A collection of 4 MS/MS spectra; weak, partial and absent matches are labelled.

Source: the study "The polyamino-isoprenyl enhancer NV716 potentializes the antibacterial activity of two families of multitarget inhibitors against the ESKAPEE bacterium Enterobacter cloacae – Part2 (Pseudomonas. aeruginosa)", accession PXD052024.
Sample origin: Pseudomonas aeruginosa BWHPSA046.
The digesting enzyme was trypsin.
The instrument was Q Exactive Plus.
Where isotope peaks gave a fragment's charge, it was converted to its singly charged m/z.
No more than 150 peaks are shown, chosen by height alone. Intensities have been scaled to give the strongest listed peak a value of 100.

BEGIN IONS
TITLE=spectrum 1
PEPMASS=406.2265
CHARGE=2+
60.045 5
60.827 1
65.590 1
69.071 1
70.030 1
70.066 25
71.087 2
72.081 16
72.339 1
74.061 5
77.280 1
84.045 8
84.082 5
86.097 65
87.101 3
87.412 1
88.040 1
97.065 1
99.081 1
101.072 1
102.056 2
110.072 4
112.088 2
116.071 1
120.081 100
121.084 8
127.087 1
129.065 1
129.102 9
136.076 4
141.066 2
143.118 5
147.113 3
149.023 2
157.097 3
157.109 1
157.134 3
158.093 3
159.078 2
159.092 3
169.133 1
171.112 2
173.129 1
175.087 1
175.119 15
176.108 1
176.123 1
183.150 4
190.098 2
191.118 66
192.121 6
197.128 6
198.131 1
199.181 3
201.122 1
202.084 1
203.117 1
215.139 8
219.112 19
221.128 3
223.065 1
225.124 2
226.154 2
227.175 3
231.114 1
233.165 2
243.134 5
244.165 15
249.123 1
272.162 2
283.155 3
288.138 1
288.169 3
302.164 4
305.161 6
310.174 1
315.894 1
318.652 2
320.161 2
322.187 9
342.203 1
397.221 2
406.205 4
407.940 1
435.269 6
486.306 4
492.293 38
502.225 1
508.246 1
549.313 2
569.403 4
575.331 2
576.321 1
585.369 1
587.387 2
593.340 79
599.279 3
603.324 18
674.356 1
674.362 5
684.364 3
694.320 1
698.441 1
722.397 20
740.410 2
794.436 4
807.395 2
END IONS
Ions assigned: 175.119 = y1, 322.187 = y2, 435.269 = y3, 492.293 = y4, 593.340 = y5, 740.410 = y6, 219.112 = b2, 320.161 = b3, 157.109 = y1-H2O, 158.093 = y1-NH3, 305.161 = y2-NH3, 575.331 = y5-H2O, 288.169 = y5-H2O++, 722.397 = y6-H2O, 191.118 = a2, 397.221 = parent-H2O++, 141.066 = TG-H2O internal, 143.118 = GI-CO internal, 159.078 = TG internal, 171.112 = GI internal, 221.128 = FT-CO internal, 231.114 = FT-H2O internal, 249.123 = FT internal, 272.162 = TGI internal, 74.061 = imm. T, 86.097 = imm. L/I, 112.088 = imm. R-NH3, 120.081 = imm. F, 87.101 = imm. L/I 13C, 121.084 = imm. F 13C, 176.123 = y1 13C, 192.121 = a2 13C
Likeliest peptide: AFTGIFR - confident
Modified residues: none
Mass error: -0.5 ppm
Protein's organism: Pseudomonas aeruginosa

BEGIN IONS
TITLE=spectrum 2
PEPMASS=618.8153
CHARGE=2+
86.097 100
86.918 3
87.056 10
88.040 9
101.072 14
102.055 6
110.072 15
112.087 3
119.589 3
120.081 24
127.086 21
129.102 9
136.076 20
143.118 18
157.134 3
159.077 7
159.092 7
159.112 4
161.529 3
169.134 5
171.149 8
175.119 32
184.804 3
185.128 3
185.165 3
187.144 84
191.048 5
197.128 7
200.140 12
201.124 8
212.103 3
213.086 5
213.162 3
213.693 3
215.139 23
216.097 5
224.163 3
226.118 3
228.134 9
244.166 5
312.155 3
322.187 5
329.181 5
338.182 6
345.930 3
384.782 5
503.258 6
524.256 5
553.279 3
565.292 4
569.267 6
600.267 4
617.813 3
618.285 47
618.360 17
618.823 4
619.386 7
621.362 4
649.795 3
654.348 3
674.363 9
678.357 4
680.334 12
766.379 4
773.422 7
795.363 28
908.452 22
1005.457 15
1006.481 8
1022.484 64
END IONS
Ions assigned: 175.119 = y1, 338.182 = y2, 680.334 = y5, 795.363 = y6, 908.452 = y7, 1022.484 = y8, 215.139 = b2, 329.181 = b3, 1005.457 = y8-NH3, 197.128 = b2-H2O, 312.155 = b3-NH3, 187.144 = a2, 200.140 = LN-CO internal, 228.134 = LN internal, 86.097 = imm. L/I, 87.056 = imm. N, 88.040 = imm. D, 112.087 = imm. R-NH3, 136.076 = imm. Y
Likeliest peptide: TLNLDDNLYR - confident
Modified residues: none
Mass error: +1.2 ppm

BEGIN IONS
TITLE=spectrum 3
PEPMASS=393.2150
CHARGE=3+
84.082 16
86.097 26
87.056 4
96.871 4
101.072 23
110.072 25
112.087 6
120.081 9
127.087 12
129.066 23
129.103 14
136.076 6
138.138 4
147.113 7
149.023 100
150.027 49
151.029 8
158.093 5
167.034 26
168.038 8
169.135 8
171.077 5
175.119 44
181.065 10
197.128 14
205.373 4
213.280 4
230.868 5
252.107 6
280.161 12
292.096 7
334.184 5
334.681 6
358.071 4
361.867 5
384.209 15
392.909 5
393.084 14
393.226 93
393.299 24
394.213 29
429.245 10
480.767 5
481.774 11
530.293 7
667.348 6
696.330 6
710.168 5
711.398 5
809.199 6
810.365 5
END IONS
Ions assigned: 147.113 = y1, 429.245 = y4, 530.293 = y5, 667.348 = y6, 481.774 = y9++, 129.066 = b2, 129.103 = y1-H2O, 101.072 = a2, 84.082 = imm. K-NH3, 110.072 = imm. H
Likeliest peptide: GASPVVHTPQGK - confident
Modified residues: none
Mass error: -1.7 ppm

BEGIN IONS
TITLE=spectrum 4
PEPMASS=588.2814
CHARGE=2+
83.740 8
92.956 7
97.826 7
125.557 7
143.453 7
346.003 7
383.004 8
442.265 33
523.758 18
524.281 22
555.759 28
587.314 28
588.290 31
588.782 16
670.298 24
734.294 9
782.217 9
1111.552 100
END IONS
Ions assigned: 442.265 = y4, 734.294 = b6, 670.298 = b6-CH4SO
Likeliest peptide: M(ox)M(ox)RPGEPPTK - possible